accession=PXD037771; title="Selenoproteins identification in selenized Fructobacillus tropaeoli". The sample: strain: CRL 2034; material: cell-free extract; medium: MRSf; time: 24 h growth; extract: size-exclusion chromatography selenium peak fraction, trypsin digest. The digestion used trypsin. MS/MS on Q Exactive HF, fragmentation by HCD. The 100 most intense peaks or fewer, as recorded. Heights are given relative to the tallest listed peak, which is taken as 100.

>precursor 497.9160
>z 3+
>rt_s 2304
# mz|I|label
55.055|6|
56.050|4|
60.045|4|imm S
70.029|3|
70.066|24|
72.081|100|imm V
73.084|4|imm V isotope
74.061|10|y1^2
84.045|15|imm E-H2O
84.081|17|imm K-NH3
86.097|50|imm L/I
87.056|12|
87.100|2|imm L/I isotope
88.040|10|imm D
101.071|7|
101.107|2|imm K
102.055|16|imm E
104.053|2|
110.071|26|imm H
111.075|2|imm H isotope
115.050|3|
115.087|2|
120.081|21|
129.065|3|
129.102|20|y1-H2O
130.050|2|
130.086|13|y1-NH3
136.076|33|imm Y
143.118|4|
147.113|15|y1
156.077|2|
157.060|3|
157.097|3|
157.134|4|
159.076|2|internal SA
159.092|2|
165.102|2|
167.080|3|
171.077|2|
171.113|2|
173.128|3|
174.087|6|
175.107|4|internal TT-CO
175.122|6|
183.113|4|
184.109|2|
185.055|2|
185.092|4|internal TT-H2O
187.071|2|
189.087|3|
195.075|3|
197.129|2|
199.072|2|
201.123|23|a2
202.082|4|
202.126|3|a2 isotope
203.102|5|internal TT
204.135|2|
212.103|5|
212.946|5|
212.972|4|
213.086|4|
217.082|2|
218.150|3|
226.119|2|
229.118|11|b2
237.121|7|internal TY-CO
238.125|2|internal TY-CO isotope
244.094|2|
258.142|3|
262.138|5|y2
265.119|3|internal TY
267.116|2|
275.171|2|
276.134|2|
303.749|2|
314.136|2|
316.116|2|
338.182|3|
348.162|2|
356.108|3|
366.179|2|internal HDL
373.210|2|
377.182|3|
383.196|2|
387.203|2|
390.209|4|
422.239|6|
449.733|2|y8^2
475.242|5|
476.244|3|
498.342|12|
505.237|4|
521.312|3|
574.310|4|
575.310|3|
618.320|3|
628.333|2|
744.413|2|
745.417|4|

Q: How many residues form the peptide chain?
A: It has 13 residues.

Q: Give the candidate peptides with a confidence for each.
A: VETTYSAHDLLDK, probability 95%

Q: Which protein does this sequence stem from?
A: 2-amino-4-hydroxy-6-hydroxymethyldihydropteridine diphosphokinase (R53137_KAKDMLNK_01157, A0ABM9MXY9), residues 60 to 72; number of other genes with the same peptide: 1.

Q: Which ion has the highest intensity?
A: The ion imm V gives the peak at m/z 72.081; it corresponds to the immonium ion of valine.

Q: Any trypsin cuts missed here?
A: No missed sites.

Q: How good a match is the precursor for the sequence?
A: Theoretical m/z 497.9157; mass error +0.6 ppm.